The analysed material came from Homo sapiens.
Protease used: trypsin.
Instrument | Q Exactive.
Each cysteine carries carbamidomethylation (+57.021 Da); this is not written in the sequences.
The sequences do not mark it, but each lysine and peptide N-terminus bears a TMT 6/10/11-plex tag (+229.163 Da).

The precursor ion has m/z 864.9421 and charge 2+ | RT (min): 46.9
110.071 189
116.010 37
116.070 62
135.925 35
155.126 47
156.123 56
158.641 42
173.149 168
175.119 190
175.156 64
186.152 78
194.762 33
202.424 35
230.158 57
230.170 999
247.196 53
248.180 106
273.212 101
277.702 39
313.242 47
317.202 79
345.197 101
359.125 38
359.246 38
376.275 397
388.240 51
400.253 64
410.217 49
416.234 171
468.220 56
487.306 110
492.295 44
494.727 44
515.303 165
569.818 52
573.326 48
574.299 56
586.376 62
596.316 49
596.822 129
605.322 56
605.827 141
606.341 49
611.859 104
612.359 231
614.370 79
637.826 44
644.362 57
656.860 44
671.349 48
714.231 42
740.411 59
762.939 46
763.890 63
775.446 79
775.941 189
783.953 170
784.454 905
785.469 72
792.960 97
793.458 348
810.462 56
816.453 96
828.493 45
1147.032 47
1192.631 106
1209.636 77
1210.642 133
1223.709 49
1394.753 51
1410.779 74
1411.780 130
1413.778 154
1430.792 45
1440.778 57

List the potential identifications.
DAVVGRPS[Phospho]M[Oxidation]DK
Conf.: near certain, 99%

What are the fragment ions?
cleaved tag 230.170, a(1) 317.202, b(1) 345.197, y(1)-NH3 359.246, y(1) 376.275, a(2) 388.240, b(2) 416.234, a(3) 487.306, b(3) 515.303, a(4) 586.376, b(4) 614.370, b(6)-NH3 810.462

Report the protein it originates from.
Atlastin-3 (ATL3, Q6DD88), residues 528 to 538.

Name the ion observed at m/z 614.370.
Peak m/z 614.370 -> b(4): the first 4 residues (DAVV), charge 1+.

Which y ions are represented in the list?
y1.

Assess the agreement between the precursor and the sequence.
The computed m/z is 864.9414; the error is therefore +0.8 ppm.